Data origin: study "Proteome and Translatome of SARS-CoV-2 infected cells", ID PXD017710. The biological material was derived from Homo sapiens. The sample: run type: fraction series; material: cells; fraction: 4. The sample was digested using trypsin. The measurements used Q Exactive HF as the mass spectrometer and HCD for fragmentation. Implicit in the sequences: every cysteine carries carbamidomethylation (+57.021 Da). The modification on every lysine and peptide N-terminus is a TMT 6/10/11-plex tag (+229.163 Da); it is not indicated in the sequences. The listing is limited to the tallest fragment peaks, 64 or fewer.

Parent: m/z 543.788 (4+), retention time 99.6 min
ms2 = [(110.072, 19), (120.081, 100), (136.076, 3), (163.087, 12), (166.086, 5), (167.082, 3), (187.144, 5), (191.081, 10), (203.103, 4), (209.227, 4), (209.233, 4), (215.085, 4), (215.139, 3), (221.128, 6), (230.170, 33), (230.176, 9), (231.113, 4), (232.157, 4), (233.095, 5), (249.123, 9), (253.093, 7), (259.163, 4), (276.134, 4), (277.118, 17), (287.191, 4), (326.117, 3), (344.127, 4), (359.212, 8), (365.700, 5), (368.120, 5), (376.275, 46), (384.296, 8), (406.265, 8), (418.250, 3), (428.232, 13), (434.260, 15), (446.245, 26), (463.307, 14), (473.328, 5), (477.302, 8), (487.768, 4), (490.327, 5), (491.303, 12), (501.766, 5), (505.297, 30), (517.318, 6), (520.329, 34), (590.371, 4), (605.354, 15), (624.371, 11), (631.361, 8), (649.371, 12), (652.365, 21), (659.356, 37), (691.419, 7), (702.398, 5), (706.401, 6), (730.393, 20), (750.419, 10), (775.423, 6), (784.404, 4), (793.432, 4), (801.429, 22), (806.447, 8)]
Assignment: ESVNAAFEMTLTEGSK
Confidence: confident, 99%
Modified residues: only the fixed ones
Matched intensity: 60%
Backbone bonds with an ion: 10 of 15
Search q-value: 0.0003
From protein: Enoyl-CoA hydratase, mitochondrial (ECHS1, P30084)
Residues: 242-257
Protein's organism: Homo sapiens
Fragment ions:
ion	m/z
imm F	120.08
y1	376.28
b4	659.36
y3	520.33
tag ion	230.17
b2	446.25
b6	801.43
b5	730.39
int(FE)	277.12
y2	463.31
b2-H2O	428.23
y4	649.37
y5	750.42
int(FE-CO)	249.12
b1	359.21
y4-H2O	631.36
a3	517.32
int(TL-CO)	187.14
a5	702.40
int(MT)	233.10
y2 2+	232.16
int(MT-H2O)	215.09
b6-NH3	784.40
a2	418.25
int(TL)	215.14